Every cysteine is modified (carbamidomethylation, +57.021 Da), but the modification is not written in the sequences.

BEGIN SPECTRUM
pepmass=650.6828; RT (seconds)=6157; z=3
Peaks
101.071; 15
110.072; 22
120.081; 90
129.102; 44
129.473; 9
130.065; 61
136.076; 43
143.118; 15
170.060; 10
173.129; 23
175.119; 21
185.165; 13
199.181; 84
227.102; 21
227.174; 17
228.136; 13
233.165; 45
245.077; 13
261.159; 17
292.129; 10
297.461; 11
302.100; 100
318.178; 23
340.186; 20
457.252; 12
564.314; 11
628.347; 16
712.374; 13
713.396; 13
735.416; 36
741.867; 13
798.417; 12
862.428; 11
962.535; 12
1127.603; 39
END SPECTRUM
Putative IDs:
1. LLQIDEEFNIFEGVKR: highly likely
Mods: none
Formula: C89H140N22O27
Theoretical neutral mass: 1949.0258 Da
Error: +0.4 ppm
Bond coverage: 7 of 15
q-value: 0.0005
Observed mass: 1949.027 Da
Fragment annotation: [(175.119, "y1"), (735.416, "y6"), (962.535, "y8"), (741.867, "y12 2+"), (798.417, "y13 2+"), (862.428, "y14 2+"), (227.174, "b2"), (712.374, "b6"), (199.181, "a2"), (101.071, "imm. Q"), (120.081, "imm. F")]

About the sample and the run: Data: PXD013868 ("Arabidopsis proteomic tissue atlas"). Species sampled: Arabidopsis thaliana. The sample: strain: Columbia-0; genotype: wild type. Proteolytic enzyme: trypsin. Instrument: Q Exactive HF; fragmentation: HCD.